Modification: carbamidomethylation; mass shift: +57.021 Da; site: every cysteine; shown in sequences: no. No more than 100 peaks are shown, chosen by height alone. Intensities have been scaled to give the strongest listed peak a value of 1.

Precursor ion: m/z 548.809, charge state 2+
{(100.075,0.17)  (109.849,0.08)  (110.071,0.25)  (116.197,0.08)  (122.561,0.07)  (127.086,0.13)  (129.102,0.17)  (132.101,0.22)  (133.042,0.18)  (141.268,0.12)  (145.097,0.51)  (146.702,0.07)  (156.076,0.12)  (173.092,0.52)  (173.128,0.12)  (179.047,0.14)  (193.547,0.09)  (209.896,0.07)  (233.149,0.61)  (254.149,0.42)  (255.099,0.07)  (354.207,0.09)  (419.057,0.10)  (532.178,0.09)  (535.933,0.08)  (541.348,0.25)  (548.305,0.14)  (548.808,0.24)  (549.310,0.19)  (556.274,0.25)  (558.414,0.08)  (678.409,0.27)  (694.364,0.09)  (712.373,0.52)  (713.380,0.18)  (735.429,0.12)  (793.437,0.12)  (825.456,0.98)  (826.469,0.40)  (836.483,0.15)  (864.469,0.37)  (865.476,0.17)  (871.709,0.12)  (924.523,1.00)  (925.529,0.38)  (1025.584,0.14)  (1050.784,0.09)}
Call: ATVIRHGETL
Assignment confidence: 99%
Alternative assignments: none found
Modified residues: none | Chemical formula: C47H81N15O15 | Calculated mass: 1095.6037 Da | Residues the ladder does not order: none
Annotated peaks: 132.101 (y1), 233.149 (y2), 556.274 (y5), 712.373 (y6), 825.456 (y7), 924.523 (y8), 1025.584 (y9), 173.092 (b2), 541.348 (b5), 678.409 (b6), 735.429 (b7), 864.469 (b8), 694.364 (y6-18), 254.149 (b3-18), 145.097 (a2), 548.808 (precursor^2), 110.071 (imm H), 549.310 (precursor^2 13C), 713.380 (y6 13C), 865.476 (b8 13C), 925.529 (y8 13C)

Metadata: The sample was obtained from Homo sapiens. The peptide ions were fragmented by HCD.